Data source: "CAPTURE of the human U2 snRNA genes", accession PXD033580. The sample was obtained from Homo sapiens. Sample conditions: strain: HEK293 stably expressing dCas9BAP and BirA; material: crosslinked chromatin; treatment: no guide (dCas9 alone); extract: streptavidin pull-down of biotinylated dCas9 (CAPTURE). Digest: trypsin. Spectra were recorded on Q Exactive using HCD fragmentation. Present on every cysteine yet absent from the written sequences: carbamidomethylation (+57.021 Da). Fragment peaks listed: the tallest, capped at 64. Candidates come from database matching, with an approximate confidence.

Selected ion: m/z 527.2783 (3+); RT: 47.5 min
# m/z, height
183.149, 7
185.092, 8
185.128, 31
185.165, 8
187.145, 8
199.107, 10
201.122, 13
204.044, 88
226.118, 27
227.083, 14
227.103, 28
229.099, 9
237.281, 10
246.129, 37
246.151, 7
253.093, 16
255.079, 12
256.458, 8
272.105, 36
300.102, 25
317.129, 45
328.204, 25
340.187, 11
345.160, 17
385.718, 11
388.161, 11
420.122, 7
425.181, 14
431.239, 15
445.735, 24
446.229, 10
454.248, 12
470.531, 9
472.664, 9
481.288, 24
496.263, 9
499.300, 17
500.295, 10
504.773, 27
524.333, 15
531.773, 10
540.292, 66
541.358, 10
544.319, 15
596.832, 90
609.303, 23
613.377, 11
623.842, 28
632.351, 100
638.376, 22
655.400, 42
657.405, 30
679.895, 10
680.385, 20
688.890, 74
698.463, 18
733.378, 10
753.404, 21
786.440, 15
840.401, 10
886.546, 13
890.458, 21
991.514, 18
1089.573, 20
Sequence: (carb)-CLALATHDNPLRR, strong
Chemical formula: C65H110N24O20S | Calculated mass: 1578.8049 Da | Explained intensity: 61% | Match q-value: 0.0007 | Protein: Sarcoplasmic/endoplasmic reticulum calcium ATPase 2 (ATP2A2, P16615) | Location: 560-572 | Protein's organism: Homo sapiens | Observed mass: 1578.813 Da | Order not fixed by the main ion series: P10-R13
Annotated peaks: 185.128 internal-LA, 204.044 b_1+, 253.093 internal-HD, 317.129 b_2+, 328.204 y_5++, 385.718 y_6++, 425.181 internal-ATHD, 445.735 y_7-NH3++, 454.248 y_7++, 481.288 internal-NPLR, 496.263 y_8-NH3++, 504.773 y_8++, 524.333 y_4-NH3+, 531.773 y_9-NH3++, 540.292 y_9++, 541.358 y_4+, 596.832 y_10++, 623.842 y_11-NH3++, 632.351 y_11++, 638.376 y_5-NH3+, 655.400 y_5+, 680.385 y_12-NH3++, 688.890 y_12++, 753.404 y_6-NH3+, 890.458 y_7-NH3+, 991.514 y_8-NH3+